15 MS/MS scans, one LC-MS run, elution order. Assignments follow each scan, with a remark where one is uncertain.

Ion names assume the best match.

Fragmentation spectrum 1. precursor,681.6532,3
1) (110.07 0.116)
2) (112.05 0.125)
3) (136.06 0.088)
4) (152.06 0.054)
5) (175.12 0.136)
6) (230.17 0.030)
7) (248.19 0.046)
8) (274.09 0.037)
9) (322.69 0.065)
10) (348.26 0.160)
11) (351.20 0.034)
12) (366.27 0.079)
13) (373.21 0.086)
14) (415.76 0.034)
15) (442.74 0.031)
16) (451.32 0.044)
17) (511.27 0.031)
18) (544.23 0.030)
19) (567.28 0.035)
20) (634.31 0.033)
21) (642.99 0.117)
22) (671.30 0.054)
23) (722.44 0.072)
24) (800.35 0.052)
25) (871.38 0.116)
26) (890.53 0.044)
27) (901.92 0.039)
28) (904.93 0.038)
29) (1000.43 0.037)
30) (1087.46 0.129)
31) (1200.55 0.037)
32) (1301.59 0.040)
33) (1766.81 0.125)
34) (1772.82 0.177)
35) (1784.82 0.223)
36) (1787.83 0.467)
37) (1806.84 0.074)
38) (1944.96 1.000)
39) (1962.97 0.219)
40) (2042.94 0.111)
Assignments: 110.07 = immonium H | 175.12 = y1 | 322.69 = b4-H3PO4^2 | 373.21 = b5-H3PO4^2 | 511.27 = y4 | 544.23 = y9^2 | 671.30 = y5 | 800.35 = y6 | 871.38 = y7 | 1000.43 = y8 | 1087.46 = y9 | 1200.55 = y10 | 1301.59 = y11 | 2042.94 = precursor
Best match: [TMTpro]-GRGS[Phospho]TISEAEC[Carbamidomethyl]HQAR
Probability correct: 99%
Error: +2.6 ppm
Bond coverage: 9 of 14
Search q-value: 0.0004
Protein match: PHD finger protein 24 (Phf24, A0A8I6GMB9)
Protein positions: 306-320

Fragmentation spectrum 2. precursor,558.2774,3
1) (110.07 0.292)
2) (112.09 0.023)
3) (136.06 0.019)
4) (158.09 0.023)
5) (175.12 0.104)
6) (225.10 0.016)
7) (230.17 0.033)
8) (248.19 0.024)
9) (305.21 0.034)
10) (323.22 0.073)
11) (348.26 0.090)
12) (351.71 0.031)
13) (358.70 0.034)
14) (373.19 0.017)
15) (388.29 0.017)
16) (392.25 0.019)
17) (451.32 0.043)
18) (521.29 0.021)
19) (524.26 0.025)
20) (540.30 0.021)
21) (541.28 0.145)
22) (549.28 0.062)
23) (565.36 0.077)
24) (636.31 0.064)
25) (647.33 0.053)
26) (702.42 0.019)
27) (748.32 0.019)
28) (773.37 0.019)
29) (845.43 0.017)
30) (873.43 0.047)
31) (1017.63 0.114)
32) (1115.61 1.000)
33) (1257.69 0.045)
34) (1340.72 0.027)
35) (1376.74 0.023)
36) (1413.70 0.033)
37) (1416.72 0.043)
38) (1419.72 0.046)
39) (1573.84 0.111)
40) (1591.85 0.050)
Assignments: 110.07 = immonium H | 305.21 = cleaved tag | 351.71 = y3^2 | 392.25 = b1 | 451.32 = y1 | 521.29 = b2 | 565.36 = y2 | 647.33 = b4-H3PO4 | 702.42 = y3 | 873.43 = b6-H3PO4
Best match: [TMTpro]-SEGS[Phospho]PEHNK[TMTpro]
Probability correct: 99%
Error: -0.7 ppm
Bond coverage: 5 of 8
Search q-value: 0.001
Protein match: Coiled-coil domain containing 85A (Ccdc85a, A0ABK0LS67)
Protein positions: 237-245

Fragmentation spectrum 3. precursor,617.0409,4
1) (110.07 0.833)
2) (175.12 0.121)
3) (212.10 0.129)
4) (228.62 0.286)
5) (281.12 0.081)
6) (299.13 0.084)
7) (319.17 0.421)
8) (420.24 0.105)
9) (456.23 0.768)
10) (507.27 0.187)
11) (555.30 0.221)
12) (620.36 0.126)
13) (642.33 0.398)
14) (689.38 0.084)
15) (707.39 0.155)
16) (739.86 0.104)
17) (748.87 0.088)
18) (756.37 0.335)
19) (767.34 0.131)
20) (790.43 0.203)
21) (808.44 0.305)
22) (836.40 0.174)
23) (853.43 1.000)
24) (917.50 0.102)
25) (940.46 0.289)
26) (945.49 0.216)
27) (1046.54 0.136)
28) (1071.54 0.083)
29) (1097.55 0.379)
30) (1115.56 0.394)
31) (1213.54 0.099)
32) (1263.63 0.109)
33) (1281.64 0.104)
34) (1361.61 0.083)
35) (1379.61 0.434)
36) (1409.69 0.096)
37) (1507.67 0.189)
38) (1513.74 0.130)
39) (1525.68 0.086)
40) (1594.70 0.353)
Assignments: 110.07 = immonium H | 175.12 = y1 | 212.10 = int PN | 228.62 = y4^2 | 281.12 = int SPN-H2O | 299.13 = int SPN | 319.17 = y3 | 420.24 = b1 | 456.23 = y4 | 507.27 = b2 | 555.30 = y5 | 620.36 = b3 | 642.33 = y6 | 689.38 = b4-H2O | 707.39 = b4 | 756.37 = y7 | 790.43 = b5-H2O | 808.44 = b5 | 836.40 = y8-NH3 | 853.43 = y8 | 917.50 = a6 | 940.46 = y9 | 945.49 = b6 | 1046.54 = b7 | 1115.56 = b8-H3PO4 | 1213.54 = b8 | 1379.61 = b10-H2O | 1507.67 = b11-H2O | 1525.68 = b11 | 1594.70 = b12-H2O
Best match: [TMTpro]-DSLSTHTS[Phospho]PSQSPNSVHGSR
Probability correct: 90%
Could also be: [TMTpro]-DSLSTHTSPS[Phospho]QSPNSVHGSR [10%]
Error: +1.6 ppm
Bond coverage: 16 of 19
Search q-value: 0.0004
Protein match: Rabenosyn, RAB effector (Rbsn, D3ZL11)
Protein positions: 207-226

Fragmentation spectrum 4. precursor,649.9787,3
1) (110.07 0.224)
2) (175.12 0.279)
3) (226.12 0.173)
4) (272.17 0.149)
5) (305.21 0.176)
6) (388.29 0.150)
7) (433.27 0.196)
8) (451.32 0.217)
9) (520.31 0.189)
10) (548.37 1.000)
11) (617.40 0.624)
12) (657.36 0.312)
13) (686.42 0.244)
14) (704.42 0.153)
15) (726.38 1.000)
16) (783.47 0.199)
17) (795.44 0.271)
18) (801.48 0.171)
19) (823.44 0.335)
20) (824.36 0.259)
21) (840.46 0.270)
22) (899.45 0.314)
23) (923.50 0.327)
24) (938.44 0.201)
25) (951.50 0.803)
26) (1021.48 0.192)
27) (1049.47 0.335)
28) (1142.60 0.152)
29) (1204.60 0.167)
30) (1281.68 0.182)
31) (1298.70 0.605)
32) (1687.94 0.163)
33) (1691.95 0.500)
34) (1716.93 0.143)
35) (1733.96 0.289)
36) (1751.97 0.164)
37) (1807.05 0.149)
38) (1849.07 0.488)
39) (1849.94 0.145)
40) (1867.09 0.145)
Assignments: 110.07 = immonium H | 226.12 = int PQ | 305.21 = cleaved tag | 433.27 = b1 | 451.32 = y1 | 520.31 = b2 | 548.37 = y2 | 617.40 = y3-H3PO4 | 657.36 = b3 | 704.42 = y4-H3PO4 | 726.38 = b4-H3PO4 | 801.48 = y5-H3PO4 | 823.44 = b5-H3PO4 | 824.36 = b4 | 899.45 = y5 | 951.50 = b6-H3PO4 | 1021.48 = a6 | 1049.47 = b6
Best match: [TMTpro]-QSHS[Phospho]PQPSS[Phospho]PK[TMTpro]
Probability correct: 95%
Error: -0.4 ppm
Bond coverage: 7 of 10
Protein match: Junctophilin (Jph1, A6JF93)
Protein positions: 472-482

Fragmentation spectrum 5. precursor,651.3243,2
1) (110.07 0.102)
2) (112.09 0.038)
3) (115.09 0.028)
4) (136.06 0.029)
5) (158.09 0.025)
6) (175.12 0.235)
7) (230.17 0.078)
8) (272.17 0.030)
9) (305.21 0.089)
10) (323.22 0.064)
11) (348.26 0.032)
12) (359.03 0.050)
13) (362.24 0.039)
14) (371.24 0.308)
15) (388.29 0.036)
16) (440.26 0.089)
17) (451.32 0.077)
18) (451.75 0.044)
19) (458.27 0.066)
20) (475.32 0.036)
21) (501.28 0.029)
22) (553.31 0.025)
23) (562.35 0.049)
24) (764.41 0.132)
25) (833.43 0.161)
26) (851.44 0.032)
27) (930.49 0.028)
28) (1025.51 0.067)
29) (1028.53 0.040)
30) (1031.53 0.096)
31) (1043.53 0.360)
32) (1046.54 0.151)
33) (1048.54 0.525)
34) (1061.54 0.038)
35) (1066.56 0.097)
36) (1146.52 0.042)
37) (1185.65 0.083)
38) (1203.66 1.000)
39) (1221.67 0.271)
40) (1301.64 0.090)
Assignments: 112.09 = immonium R-NH3 | 158.09 = y1-NH3 | 175.12 = y1 | 305.21 = cleaved tag | 362.24 = b1 | 371.24 = y3 | 440.26 = y4-H3PO4 | 475.32 = b2 | 562.35 = b3 | 764.41 = b5 | 833.43 = b6-H3PO4 | 930.49 = b7-H3PO4 | 1301.64 = precursor
Best match: [TMTpro]-GLSSDS[Phospho]PVR
Probability correct: 98%
Error: -0.6 ppm
Bond coverage: 6 of 8
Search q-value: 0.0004
Protein match: CDGSH iron-sulfur domain-containing protein 1 (Cisd1, B0K020)
Protein positions: 2-10

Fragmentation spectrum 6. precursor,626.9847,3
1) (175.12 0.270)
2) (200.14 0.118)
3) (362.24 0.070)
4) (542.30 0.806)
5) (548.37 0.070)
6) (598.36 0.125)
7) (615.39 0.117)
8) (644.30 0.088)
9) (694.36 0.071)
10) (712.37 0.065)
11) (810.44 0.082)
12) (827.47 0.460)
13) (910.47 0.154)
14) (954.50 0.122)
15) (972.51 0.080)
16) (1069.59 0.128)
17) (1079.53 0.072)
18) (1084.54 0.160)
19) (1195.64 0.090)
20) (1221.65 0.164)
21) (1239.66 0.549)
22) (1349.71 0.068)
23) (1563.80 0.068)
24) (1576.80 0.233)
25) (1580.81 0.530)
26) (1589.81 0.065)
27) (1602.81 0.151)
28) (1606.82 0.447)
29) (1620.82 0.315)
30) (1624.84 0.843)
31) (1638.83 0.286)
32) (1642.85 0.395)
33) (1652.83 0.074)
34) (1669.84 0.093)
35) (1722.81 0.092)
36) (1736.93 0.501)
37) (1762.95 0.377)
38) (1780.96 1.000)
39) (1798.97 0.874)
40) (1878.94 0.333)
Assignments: 175.12 = y1 | 362.24 = b1 | 542.30 = y6 | 598.36 = b3-NH3 | 615.39 = b3 | 712.37 = y8-H3PO4 | 810.44 = b5-NH3 | 827.47 = b5 | 954.50 = y10-H3PO4 | 1069.59 = b7 | 1239.66 = b9-H3PO4 | 1878.94 = precursor
Best match: [TMTpro]-GPRPDLETS[Phospho]PGAAAR
Probability correct: 80%
Could also be: [TMTpro]-GPRPDLET[Phospho]SPGAAAR [5%]

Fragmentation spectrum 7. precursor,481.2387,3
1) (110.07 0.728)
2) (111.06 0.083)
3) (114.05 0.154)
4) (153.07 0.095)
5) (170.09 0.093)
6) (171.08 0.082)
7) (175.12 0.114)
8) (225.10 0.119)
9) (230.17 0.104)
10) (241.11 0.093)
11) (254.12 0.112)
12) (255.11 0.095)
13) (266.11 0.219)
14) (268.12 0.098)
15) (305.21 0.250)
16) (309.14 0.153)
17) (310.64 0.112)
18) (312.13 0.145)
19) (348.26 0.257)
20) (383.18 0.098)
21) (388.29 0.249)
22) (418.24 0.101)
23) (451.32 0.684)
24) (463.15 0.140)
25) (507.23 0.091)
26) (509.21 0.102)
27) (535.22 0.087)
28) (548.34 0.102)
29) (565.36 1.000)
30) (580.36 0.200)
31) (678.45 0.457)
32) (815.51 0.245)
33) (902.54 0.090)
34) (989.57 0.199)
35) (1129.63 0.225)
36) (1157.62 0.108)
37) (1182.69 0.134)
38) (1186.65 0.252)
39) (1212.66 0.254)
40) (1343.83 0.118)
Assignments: 110.07 = immonium H | 114.05 = b1 | 225.10 = int SH | 305.21 = cleaved tag | 312.13 = int SSH | 451.32 = y1 | 548.34 = y2-NH3 | 565.36 = y2 | 678.45 = y3 | 815.51 = y4 | 902.54 = y5 | 989.57 = y6 | 1129.63 = y8-H3PO4
Best match: [Acetyl]-ATS[Phospho]ASSHLNK[TMTpro]
Probability correct: 70%
Could also be: [Acetyl]-AT[Phospho]SASSHLNK[TMTpro] [25%]

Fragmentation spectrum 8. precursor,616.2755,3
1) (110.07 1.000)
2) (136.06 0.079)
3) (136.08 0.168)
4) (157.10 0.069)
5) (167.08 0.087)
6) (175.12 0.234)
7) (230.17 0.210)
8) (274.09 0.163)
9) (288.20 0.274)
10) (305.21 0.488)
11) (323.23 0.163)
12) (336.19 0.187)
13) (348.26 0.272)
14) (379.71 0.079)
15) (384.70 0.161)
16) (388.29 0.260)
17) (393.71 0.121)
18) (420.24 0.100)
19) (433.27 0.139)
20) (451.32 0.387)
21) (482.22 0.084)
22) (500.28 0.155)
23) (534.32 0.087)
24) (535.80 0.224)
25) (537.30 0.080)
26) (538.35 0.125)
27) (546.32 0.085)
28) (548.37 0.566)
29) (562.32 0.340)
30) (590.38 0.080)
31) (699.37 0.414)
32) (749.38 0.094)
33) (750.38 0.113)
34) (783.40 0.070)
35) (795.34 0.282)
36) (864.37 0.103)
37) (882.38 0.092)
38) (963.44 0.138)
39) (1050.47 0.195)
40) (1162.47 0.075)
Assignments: 110.07 = immonium H | 175.12 = y1 | 305.21 = cleaved tag | 384.70 = b4-H2O^2 | 393.71 = b4^2 | 433.27 = b1 | 482.22 = y3 | 534.32 = a2 | 562.32 = b2 | 699.37 = b3 | 795.34 = y6 | 864.37 = y7-H3PO4 | 963.44 = y8-H3PO4 | 1050.47 = y9-H3PO4
Best match: [TMTpro]-QEHSVS[Phospho]PTDFC[Carbamidomethyl]R
Probability correct: 80%
Could also be: [TMTpro]-QEHS[Phospho]VSPTDFC[Carbamidomethyl]R [20%]
Protein match: Mitochondrial Rho GTPase (Rhot1, A1L1L6)
Protein positions: 549-560

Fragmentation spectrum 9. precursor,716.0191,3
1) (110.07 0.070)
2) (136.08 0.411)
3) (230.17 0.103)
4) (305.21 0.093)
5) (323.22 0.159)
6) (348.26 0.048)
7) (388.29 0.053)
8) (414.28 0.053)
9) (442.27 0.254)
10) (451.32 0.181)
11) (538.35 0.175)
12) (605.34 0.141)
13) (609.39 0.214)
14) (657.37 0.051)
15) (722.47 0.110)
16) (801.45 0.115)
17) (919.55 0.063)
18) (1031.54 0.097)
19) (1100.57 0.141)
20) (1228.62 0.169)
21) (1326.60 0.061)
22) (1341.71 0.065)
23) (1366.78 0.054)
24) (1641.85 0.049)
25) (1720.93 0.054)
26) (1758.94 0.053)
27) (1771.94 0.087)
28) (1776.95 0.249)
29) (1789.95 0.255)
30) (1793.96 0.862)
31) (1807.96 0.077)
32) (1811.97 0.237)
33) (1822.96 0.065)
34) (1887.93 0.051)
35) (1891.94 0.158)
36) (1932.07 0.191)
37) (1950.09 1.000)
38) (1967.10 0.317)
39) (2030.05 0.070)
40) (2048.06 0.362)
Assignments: 305.21 = cleaved tag | 451.32 = y1 | 538.35 = y2 | 609.39 = y3 | 722.47 = y4 | 801.45 = b5-H3PO4 | 919.55 = y6-H3PO4 | 1031.54 = b7-H3PO4 | 1326.60 = b9-H3PO4
Best match: [TMTpro]-SRS[Phospho]PSTES[Phospho]QLASK[TMTpro]
Probability correct: 40%
Could also be: [TMTpro]-SRSPS[Phospho]TES[Phospho]QLASK[TMTpro] [30%]; [TMTpro]-S[Phospho]RSPSTES[Phospho]QLASK[TMTpro] [15%]; [TMTpro]-SRSPST[Phospho]ES[Phospho]QLASK[TMTpro] [5%]
Protein match: Beta-adducin (Add2, Q05764)
Protein positions: 528-540

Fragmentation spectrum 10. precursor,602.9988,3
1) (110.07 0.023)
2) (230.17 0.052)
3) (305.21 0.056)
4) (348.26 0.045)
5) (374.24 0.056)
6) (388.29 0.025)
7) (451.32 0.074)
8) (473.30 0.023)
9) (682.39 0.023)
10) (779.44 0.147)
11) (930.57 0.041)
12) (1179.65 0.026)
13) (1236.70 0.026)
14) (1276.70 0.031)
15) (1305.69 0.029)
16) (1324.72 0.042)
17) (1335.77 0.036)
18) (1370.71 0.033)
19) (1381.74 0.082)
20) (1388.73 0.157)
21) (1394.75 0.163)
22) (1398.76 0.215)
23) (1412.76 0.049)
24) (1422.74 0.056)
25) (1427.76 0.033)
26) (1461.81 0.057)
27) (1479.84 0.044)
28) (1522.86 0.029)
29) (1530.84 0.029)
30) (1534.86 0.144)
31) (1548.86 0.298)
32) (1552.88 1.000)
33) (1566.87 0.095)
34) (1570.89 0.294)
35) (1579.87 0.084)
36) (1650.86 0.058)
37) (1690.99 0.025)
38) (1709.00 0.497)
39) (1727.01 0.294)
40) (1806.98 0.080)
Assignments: 305.21 = cleaved tag | 451.32 = y1 | 473.30 = b2-H3PO4 | 682.39 = y3 | 779.44 = y4 | 930.57 = b6-H3PO4 | 1236.70 = y8 | 1335.77 = y9 | 1806.98 = precursor
Best match: [TMTpro]-S[Phospho]VSTLRPC[Carbamidomethyl]AK[TMTpro]
Probability correct: 90%
Error: +1.4 ppm
Bond coverage: 5 of 9
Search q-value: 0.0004

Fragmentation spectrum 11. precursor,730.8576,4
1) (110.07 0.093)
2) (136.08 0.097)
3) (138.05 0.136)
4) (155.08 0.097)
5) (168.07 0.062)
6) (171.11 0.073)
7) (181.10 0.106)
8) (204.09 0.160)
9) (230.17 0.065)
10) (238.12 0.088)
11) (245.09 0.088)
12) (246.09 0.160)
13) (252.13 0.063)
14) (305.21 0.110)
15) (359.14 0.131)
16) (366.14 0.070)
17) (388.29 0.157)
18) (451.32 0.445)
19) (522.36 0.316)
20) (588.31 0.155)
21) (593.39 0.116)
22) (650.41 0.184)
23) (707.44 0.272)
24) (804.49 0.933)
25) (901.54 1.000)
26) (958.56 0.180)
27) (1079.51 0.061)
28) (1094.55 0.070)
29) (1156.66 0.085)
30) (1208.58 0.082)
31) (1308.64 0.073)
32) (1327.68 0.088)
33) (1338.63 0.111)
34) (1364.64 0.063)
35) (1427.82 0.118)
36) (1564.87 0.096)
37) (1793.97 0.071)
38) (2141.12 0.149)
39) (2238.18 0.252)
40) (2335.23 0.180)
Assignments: 136.08 = immonium Y | 155.08 = int GP | 245.09 = b2 | 246.09 = int MN | 252.13 = int GPP | 305.21 = cleaved tag | 359.14 = b3 | 451.32 = y1 | 522.36 = y2 | 593.39 = y3 | 650.41 = y4 | 707.44 = y5 | 804.49 = y6 | 901.54 = y7 | 958.56 = y8 | 1094.55 = b7-H3PO4 | 1156.66 = y10 | 1338.63 = b9-H3PO4
Best match: [Acetyl]-AMNYS[Phospho]AK[TMTpro]DEVDGGPTGPPGGAAK[TMTpro]
Probability correct: 99%
Error: +1.4 ppm
Bond coverage: 11 of 22
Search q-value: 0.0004
Protein match: Cell cycle control protein 50A (Tmem30a, Q6AY41)
Protein positions: 2-24

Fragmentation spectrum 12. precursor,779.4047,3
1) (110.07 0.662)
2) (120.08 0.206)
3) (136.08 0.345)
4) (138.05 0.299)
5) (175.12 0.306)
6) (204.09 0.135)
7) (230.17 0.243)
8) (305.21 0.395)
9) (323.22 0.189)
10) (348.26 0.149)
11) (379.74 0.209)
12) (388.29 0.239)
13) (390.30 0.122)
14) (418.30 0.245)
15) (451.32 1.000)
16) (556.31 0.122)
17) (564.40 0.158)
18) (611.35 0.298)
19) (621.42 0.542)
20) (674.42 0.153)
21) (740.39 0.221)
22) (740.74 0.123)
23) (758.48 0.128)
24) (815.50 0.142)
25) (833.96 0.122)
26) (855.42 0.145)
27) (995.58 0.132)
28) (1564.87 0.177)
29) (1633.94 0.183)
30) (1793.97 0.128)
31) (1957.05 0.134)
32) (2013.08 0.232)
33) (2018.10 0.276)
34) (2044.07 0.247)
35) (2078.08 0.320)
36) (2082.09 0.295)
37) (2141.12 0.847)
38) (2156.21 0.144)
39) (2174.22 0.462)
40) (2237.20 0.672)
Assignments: 110.07 = immonium H | 120.08 = immonium F | 305.21 = cleaved tag | 379.74 = y4^2 | 390.30 = a1 | 418.30 = b1 | 451.32 = y1 | 564.40 = y2 | 621.42 = y3 | 674.42 = b3 | 758.48 = y4 | 815.50 = y5
Best match: [TMTpro]-IQQLS[Phospho]EGSM[Oxidation]FGHGLK[TMTpro]
Probability correct: 80%
Could also be: [TMTpro]-IQQLSEGS[Phospho]M[Oxidation]FGHGLK[TMTpro] [20%]
Protein match: Transmembrane and coiled-coil domain family 2 (Tmcc2, D3ZE26)
Protein positions: 71-85

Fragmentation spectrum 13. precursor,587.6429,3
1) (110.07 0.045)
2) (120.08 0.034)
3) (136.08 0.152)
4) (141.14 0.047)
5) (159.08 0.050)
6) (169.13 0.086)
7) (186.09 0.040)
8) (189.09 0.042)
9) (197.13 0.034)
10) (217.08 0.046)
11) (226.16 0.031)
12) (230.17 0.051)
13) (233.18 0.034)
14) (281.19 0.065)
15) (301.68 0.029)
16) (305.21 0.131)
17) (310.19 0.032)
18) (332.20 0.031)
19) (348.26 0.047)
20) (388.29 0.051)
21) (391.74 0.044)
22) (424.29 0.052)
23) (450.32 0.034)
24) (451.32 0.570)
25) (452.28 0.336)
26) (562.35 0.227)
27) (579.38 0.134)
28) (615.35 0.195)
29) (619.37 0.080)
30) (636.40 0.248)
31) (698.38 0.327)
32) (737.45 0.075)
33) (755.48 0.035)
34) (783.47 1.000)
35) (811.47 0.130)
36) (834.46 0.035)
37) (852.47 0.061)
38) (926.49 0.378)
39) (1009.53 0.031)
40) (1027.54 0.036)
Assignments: 120.08 = immonium F | 136.08 = immonium Y | 159.08 = int TG | 186.09 = int GQ | 189.09 = int DT-CO | 217.08 = int DT | 226.16 = y1^2 | 305.21 = cleaved tag | 310.19 = y3-NH3^2 | 424.29 = a1 | 451.32 = y1 | 452.28 = b1 | 562.35 = y2-NH3 | 579.38 = y2 | 615.35 = b2 | 619.37 = y3-NH3 | 636.40 = y3 | 698.38 = b3-H3PO4 | 737.45 = y4 | 811.47 = b4-H3PO4 | 834.46 = y5-H2O | 852.47 = y5 | 926.49 = b5-H3PO4 | 1027.54 = b6-H3PO4
Best match: [TMTpro]-FYT[Phospho]IDTGQK[TMTpro]
Probability correct: 99%
Error: +1.5 ppm
Bond coverage: 7 of 8
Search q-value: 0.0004
Protein match: Oxidation resistance protein 1 (Oxr1, A0A8I6A1T7)
Protein positions: 86-94

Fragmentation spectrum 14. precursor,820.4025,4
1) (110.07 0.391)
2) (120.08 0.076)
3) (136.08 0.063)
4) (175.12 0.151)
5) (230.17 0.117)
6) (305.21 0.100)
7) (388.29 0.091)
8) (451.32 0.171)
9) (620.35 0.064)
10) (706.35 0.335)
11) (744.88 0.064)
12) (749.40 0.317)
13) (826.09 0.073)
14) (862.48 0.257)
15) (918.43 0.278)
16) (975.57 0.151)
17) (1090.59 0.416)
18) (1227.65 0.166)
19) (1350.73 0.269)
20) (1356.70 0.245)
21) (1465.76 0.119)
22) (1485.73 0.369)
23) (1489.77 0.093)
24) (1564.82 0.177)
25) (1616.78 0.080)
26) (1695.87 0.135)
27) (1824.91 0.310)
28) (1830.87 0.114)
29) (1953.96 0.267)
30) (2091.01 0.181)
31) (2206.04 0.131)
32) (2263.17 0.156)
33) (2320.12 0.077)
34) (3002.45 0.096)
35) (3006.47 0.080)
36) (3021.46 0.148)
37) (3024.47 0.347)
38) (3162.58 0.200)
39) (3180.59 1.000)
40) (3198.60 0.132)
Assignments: 110.07 = immonium H | 136.08 = immonium Y | 175.12 = y1 | 305.21 = cleaved tag | 620.35 = b3 | 706.35 = y6-H3PO4 | 749.40 = b4 | 862.48 = b5 | 918.43 = y8-H3PO4 | 975.57 = b6 | 1090.59 = b7 | 1227.65 = b8 | 1350.73 = y9-H3PO4 | 1356.70 = b9 | 1465.76 = y10-H3PO4 | 1485.73 = b10 | 1564.82 = y11-H3PO4 | 1616.78 = b11 | 1695.87 = y12-H3PO4 | 1824.91 = y13-H3PO4 | 1830.87 = b13 | 1953.96 = y14-H3PO4 | 2091.01 = y15-H3PO4 | 2206.04 = y16-H3PO4 | 2263.17 = b14 | 3006.47 = b21-H3PO4
Best match: [TMTpro]-VESELLDHEEMVDK[TMTpro]PDIGS[Phospho]YER
Probability correct: 99%
Error: +3.0 ppm
Bond coverage: 12 of 21
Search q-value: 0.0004
Protein match: Dmx-like 2 (Dmxl2, F1M3W5)
Protein positions: 2102-2123

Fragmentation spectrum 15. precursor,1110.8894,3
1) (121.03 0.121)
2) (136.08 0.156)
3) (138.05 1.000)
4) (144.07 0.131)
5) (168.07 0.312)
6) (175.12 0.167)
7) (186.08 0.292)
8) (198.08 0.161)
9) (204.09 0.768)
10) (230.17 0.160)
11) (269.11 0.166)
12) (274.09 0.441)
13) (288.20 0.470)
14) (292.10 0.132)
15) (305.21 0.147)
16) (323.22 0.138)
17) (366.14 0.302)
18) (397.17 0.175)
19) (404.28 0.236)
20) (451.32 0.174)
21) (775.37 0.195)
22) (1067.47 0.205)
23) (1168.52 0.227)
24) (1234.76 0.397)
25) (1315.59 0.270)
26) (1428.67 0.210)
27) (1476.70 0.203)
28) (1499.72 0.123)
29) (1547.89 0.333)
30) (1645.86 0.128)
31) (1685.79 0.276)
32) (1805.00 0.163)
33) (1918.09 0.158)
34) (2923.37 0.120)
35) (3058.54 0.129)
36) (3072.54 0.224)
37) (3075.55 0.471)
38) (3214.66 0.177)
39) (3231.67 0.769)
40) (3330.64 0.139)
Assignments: 136.08 = immonium Y | 175.12 = y1 | 288.20 = y2 | 305.21 = cleaved tag | 404.28 = b1 | 775.37 = y7 | 1067.47 = y9 | 1168.52 = y10 | 1234.76 = b6-H3PO4 | 1315.59 = y11 | 1428.67 = y12 | 1499.72 = y13 | 1547.89 = b9-H3PO4 | 1645.86 = b9 | 1685.79 = y14 | 1805.00 = b11-H3PO4 | 1918.09 = b12-H3PO4 | 3058.54 = b22-H3PO4 | 3330.64 = precursor
Best match: [TMTpro]-VVTEK[TMTpro]S[Phospho]PTDWALFTYEGNSNDIR
Probability correct: 80%
Could also be: [TMTpro]-VVT[Phospho]EK[TMTpro]SPTDWALFTYEGNSNDIR [15%]
Protein match: Drebrin-like protein (Dbnl, Q9JHL4)
Protein positions: 19-41

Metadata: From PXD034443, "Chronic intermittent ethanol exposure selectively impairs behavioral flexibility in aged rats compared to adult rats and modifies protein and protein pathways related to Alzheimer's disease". Sample source (organism): Rattus norvegicus. Sample details: material: hippocampus; time: aged (70 weeks old at start); extract: phosphopeptide enrichment; tmt mix: ethanol gavage and water gavage rats; fraction: 4. enzyme=trypsin. Measured on Q Exactive HF.